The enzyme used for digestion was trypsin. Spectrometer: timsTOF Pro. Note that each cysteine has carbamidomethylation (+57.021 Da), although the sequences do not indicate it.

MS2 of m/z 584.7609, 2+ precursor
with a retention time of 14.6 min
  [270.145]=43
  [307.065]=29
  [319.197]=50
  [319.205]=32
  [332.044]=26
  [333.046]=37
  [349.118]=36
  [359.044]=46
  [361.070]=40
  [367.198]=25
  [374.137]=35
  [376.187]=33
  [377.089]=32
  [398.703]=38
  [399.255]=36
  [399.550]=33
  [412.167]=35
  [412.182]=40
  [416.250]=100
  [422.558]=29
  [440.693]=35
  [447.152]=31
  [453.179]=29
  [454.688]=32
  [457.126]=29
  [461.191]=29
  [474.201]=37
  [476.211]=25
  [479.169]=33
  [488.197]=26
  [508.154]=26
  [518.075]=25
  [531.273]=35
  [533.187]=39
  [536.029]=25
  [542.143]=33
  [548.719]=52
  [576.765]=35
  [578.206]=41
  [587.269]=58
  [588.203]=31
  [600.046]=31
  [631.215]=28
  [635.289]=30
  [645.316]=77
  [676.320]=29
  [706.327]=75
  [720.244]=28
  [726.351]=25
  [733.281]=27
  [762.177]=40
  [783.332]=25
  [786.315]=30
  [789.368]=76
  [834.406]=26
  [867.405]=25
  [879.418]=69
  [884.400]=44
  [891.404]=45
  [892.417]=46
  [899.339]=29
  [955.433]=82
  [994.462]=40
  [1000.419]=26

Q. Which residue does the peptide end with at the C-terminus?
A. Lysine, i.e. K.

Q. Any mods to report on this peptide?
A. No, none to report.

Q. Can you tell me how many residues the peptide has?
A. Length: 11 residues.

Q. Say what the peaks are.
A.
| m/z | ion |
|---|---|
| 319.197 | y3 |
| 416.250 | y4 |
| 531.273 | y5 |
| 645.316 | y6 |
| 879.418 | y8 |

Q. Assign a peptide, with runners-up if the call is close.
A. SSDSFNDPATK 99%

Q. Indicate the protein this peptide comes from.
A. Collagen alpha-1(XII) chain (COL12A1, A0A674EQC0, Salmo trutta), residues 551 to 561.

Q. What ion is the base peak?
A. The peak at m/z 416.250 comes from y4, that is, the last 4 residues (PATK), charge 1+.